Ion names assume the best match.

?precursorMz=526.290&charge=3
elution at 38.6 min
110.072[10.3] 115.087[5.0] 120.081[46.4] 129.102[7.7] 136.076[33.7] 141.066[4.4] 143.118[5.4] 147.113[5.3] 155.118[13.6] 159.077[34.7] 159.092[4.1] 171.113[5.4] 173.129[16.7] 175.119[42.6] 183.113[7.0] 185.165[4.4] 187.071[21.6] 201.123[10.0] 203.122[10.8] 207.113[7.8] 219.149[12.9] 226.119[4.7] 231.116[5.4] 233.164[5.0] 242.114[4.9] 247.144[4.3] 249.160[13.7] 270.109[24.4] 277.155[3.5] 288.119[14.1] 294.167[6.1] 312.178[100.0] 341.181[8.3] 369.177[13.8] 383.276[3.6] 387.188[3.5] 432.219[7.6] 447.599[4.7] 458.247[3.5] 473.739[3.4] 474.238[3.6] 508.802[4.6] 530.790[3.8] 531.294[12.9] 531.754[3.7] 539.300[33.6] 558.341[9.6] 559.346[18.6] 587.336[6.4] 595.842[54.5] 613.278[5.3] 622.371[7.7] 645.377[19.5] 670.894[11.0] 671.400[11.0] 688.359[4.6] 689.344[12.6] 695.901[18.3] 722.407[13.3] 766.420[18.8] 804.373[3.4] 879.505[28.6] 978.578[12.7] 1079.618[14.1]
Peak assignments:
- 175.119: y1
- 312.178: y2
- 539.300: y9++
- 595.842: y10++
- 645.377: y11++
- 695.901: y12++
- 187.071: b2
- 288.119: b3
- 387.188: b4
- 294.167: y2-H2O
- 530.790: y9-NH3++
- 722.407: y13-H2O++
- 270.109: b3-H2O
- 369.177: b4-H2O
- 159.077: a2
- 143.118: int IG-CO
- 171.113: int IG
- 173.129: int TV-CO
- 183.113: int TV-H2O
- 201.123: int TV
- 383.276: int LIR
- 110.072: immonium H
Candidate: DATVIGLIRNPDHR, 0.90
Mods: none
Explained intensity: 53%
Bonds covered: 6 of 13
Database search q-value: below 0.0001
Organism: Frankia alni
Residues whose order the peaks leave open: D1-A2, G6-D12

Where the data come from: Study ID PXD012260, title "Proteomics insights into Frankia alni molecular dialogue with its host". Organism: Frankia alni ACN14a. Experimental condition: strain: ACN14a. Proteolysis was carried out with trypsin. Recorded on Q Exactive.